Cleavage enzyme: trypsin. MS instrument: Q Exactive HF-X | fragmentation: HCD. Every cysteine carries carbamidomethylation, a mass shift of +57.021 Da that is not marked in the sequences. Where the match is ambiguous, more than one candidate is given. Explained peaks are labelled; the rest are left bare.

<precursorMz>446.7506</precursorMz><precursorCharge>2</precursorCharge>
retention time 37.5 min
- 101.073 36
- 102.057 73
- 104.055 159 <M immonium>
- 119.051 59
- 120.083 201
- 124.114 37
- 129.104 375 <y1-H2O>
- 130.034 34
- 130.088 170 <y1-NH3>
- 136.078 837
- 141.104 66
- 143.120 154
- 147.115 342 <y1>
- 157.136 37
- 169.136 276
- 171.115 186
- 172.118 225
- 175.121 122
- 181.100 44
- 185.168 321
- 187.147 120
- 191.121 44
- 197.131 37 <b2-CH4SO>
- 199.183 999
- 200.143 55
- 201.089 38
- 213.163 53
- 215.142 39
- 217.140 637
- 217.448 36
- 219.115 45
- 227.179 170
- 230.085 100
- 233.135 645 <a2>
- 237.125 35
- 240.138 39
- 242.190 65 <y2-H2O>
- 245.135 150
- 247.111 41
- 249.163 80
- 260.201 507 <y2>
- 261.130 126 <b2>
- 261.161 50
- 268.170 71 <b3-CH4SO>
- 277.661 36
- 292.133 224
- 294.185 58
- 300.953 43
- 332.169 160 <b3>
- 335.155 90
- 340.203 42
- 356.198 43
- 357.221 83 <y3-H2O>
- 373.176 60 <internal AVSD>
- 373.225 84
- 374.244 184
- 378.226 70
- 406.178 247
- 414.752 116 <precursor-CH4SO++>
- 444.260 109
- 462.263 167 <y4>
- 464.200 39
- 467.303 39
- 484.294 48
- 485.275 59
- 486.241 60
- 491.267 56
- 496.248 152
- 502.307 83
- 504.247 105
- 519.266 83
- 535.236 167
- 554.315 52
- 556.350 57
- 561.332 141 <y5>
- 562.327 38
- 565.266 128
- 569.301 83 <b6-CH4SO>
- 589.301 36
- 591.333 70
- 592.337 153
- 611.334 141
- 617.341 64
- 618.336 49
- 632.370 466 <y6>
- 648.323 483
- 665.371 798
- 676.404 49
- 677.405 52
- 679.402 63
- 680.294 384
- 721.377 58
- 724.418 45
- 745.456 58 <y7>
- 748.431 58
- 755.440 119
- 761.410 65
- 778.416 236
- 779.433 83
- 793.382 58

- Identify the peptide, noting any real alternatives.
  1. M(ox)IAVSDLK, 99%
Apparently also in the isolation window: MILAECR [z=2] - y1 175.121, b2 245.135, y2 335.155, y3 464.200, y4 535.236, y5 648.323, y6 761.410